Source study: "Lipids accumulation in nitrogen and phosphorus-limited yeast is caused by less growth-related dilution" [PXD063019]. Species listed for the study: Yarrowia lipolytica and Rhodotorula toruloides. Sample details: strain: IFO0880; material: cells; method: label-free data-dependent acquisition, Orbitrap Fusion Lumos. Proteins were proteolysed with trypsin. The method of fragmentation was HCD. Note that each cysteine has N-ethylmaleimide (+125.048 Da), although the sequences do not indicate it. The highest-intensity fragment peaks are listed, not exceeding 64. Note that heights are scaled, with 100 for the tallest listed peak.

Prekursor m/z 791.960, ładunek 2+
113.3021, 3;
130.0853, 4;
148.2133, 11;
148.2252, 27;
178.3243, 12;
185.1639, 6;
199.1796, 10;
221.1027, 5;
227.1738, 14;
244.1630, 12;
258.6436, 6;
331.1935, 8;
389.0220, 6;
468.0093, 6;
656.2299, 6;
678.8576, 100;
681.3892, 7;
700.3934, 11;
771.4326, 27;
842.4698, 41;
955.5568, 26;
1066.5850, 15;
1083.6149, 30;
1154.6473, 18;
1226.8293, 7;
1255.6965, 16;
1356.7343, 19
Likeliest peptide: LLTTAQLAALQQSPK
Estimated probability: 0.99
PTMs: none
Formula: C70H123N19O22
Calculated monoisotopic mass: 1581.9090 Da
Explained intensity: 55%
Bond coverage: 10 of 14
Fragment ions:
113.3021, 3 <none>;
130.0853, 4 <y1-NH3>;
148.2133, 11 <none>;
148.2252, 27 <none>;
178.3243, 12 <none>;
185.1639, 6 <none>;
199.1796, 10 <a2>;
221.1027, 5 <none>;
227.1738, 14 <b2>;
244.1630, 12 <y2>;
258.6436, 6 <none>;
331.1935, 8 <y3>;
389.0220, 6 <none>;
468.0093, 6 <none>;
656.2299, 6 <none>;
678.8576, 100 <none>;
681.3892, 7 <none>;
700.3934, 11 <y6>;
771.4326, 27 <y7>;
842.4698, 41 <y8>;
955.5568, 26 <y9>;
1066.5850, 15 <y10-NH3>;
1083.6149, 30 <y10>;
1154.6473, 18 <y11>;
1226.8293, 7 <none>;
1255.6965, 16 <y12>;
1356.7343, 19 <y13>